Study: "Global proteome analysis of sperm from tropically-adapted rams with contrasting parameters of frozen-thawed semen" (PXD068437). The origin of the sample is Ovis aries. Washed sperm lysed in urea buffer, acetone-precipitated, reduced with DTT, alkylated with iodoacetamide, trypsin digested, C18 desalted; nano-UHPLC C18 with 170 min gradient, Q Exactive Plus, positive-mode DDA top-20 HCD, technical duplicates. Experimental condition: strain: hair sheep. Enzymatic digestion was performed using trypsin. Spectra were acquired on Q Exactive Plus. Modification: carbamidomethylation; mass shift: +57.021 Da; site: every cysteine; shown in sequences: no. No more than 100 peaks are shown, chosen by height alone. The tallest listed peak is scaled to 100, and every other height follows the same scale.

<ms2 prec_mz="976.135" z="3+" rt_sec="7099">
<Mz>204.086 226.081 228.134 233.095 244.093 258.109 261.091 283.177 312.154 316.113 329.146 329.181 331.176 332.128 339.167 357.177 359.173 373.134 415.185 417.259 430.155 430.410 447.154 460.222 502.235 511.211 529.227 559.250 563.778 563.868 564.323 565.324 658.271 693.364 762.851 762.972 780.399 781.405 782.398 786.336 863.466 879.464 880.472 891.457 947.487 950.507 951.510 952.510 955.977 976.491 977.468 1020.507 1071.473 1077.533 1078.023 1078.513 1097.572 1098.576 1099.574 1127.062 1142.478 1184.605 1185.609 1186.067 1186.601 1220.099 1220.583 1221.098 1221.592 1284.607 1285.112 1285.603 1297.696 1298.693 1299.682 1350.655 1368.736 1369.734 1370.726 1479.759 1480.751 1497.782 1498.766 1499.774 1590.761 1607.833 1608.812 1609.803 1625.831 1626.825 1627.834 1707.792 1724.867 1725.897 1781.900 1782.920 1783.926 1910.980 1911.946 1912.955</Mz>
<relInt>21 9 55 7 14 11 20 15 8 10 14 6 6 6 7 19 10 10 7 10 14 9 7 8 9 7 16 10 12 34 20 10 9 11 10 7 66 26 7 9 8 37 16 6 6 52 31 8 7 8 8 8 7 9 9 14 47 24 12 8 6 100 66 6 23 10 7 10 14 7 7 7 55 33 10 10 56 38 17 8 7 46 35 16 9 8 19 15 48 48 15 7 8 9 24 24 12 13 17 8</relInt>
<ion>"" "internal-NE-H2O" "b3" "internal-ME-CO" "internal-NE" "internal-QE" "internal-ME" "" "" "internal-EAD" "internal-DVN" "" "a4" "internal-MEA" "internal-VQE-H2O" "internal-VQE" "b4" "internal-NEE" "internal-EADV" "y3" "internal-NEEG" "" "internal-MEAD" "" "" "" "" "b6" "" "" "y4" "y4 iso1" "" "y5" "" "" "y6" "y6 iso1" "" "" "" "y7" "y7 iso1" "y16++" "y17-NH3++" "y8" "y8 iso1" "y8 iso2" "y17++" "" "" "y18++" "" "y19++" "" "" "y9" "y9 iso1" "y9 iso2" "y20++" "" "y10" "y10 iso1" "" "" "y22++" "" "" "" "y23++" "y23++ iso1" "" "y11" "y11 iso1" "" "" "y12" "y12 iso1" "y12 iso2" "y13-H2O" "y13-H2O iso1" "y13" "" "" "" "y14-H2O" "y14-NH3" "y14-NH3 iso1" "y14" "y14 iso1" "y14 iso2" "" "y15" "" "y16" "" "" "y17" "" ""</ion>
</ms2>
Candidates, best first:
1. GGLMEADVNEEGVQEALSFAVSEFNKR (99%)
Chemical formula: C125H196N34O45S; Theoretical neutral mass: 2925.3815 Da; Cleavages seen: 22 of 26; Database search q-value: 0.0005; Protein match: Uncharacterized protein (JEQ12_004284, A0A6P9FQW5); Organism: Ovis aries; Specificity: one end was not made by the enzyme; Order taken from the database: G1-L3, N25-R27